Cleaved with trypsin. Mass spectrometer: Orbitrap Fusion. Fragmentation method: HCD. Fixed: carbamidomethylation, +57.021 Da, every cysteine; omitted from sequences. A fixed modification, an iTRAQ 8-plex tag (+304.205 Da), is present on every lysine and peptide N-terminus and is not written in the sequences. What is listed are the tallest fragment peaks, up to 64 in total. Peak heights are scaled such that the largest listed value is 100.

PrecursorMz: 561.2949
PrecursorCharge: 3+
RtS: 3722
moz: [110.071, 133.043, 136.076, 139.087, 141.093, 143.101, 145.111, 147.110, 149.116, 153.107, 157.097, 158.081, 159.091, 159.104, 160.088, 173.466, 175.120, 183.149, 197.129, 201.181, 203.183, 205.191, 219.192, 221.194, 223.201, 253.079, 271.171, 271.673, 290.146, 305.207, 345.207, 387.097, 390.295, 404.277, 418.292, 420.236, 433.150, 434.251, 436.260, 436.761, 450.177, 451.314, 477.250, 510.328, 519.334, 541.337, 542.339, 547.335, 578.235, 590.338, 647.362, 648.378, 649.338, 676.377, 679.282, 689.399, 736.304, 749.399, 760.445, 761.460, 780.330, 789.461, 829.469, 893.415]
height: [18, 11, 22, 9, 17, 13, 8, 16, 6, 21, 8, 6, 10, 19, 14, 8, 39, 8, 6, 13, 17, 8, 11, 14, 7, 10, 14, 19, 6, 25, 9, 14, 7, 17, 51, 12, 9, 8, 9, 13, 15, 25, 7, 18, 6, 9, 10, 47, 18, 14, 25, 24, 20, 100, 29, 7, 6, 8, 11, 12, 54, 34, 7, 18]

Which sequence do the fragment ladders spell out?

Precursor m/z 561.2949, charge 3+, neutral mass 1680.863 Da.

From a start of water plus a proton (19.018), the y ions read from the C-terminal end:
y1 175.120: +156.102 = R
y2 290.146: +115.026 = D
y3 450.177: +160.031 = C(+57.02)
y4 578.235: +128.058 = Q
y5 679.282: +101.047 = T
y6 780.330: +101.048 = T
y7 893.415: +113.085 = L/I
Difference between MH+ and the last y ion: 788.46 = residues not identified by this step

b-ion ladder, read starting at the N-terminus, from a single proton (1.007):
b1 418.292: +417.285 = L/I with the terminal +304.21
b2 547.335: +129.043 = E
b3 676.377: +129.042 = E
b4 789.461: +113.084 = L/I

The peptide assignment is LEELLTTQCDR, for which the calculated mass is 1680.866 Da. The mass differences alone cannot distinguish L from I.

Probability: 0.99
Explained peaks: 676.377 -> b3 | 780.330 -> y6 | 418.292 -> b1 | 547.335 -> b2 | 175.120 -> y1 | 789.461 -> b4 | 679.282 -> y5 | 648.378 -> a3 | 893.415 -> y7 | 578.235 -> y4 | 450.177 -> y3 | 133.043 -> C(cam) immonium | 433.150 -> y3-17 | 390.295 -> a1 | 290.146 -> y2